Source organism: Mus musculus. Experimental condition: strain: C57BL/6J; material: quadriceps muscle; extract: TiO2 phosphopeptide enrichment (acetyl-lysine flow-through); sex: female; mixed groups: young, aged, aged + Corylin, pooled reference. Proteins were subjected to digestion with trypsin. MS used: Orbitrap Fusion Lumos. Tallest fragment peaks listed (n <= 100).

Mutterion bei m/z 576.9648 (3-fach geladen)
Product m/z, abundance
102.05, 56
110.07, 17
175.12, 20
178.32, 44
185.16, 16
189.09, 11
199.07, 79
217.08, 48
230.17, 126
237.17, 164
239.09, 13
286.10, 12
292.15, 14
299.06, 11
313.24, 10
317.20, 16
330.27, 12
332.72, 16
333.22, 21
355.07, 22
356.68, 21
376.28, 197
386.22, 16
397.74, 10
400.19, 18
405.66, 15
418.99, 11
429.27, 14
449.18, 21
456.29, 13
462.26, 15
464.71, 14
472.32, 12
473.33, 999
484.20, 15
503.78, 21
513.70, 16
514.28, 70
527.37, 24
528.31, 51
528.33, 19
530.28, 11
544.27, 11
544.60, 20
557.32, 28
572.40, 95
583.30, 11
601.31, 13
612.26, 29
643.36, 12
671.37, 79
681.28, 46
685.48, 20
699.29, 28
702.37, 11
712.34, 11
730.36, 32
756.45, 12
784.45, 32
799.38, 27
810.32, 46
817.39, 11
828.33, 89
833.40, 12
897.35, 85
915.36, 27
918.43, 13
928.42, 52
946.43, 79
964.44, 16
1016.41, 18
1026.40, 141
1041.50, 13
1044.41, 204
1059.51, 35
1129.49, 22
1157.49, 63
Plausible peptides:
#1 (+229.16)-SS(+79.97)QSESEIVPK(+229.16) (confidence 95%)
Precursor error: -1.3 ppm; Matched intensity: 76%; Bond coverage: 10 of 10; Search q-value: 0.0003; Protein: HBS1-like protein (Hbs1l, Q69ZS7); Location: 147-157; Taxon: Mus musculus; Precursor neutral mass: 1727.873 Da
Annotation:
102.05,imm. E
189.09,int. SE-28
199.07,int. SE-18
217.08,int. SE
230.17,intact tag
237.17,y2(2+)
317.20,b1
376.28,y1
386.22,b2-98
473.33,y2
484.20,b2
514.28,b3-98
572.40,y3
601.31,b4-98
612.26,b3
681.28,b4-18
685.48,y4
699.29,b4
730.36,b5-98
810.32,b5-18
817.39,b6-98
828.33,b5
897.35,b6-18
915.36,b6
946.43,b7-98
1016.41,a7
1026.40,b7-18
1044.41,b7
1059.51,b8-98
1129.49,a8
1157.49,b8